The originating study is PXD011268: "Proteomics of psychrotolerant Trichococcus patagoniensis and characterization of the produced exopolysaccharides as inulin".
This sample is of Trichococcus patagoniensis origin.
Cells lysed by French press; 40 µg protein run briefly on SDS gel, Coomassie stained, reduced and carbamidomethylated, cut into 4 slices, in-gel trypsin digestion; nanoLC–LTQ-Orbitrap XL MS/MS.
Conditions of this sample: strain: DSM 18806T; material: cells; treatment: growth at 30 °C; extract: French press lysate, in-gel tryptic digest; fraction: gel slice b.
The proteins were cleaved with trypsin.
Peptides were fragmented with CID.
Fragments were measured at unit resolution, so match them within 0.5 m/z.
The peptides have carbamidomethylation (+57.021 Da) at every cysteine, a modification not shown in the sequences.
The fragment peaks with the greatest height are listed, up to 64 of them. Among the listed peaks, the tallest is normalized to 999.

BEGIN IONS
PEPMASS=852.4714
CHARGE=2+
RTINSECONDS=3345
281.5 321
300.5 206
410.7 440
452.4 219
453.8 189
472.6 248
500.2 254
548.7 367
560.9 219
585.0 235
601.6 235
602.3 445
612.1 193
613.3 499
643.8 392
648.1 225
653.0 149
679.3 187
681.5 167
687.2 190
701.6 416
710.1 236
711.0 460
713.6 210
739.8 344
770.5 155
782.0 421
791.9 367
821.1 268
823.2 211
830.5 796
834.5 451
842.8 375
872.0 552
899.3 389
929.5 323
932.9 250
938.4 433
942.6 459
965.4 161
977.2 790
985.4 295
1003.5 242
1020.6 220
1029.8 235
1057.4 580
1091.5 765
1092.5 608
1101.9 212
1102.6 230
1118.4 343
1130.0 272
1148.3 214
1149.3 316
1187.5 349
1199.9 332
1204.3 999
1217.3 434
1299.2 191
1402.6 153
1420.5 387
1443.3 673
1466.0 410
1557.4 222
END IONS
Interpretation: LGITDINEFVDILNK, near certain, 98%
Modified residues: none; Formula: C77H126N18O25; Monoisotopic mass: 1702.9142 Da; Mass error: +8.3 ppm; Matched intensity: 33%; Backbone bonds with an ion: 8 of 14; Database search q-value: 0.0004; Taxon: Trichococcus patagoniensis
Peaks accounted for:
- y5, 602.3
- y8, 977.2
- y9, 1091.5
- y10, 1204.3
- y12, 1420.5
- y12²⁺, 711.0
- b5, 500.2
- b6, 613.3
- b9, 1003.5
- b10, 1102.6
- b11, 1217.3
- b14, 1557.4
- y12-H2O, 1402.6
- b7-NH3, 710.1
- b9-H2O, 985.4
- y5-NH3 or a6, 585.0
- y9 iso1, 1092.5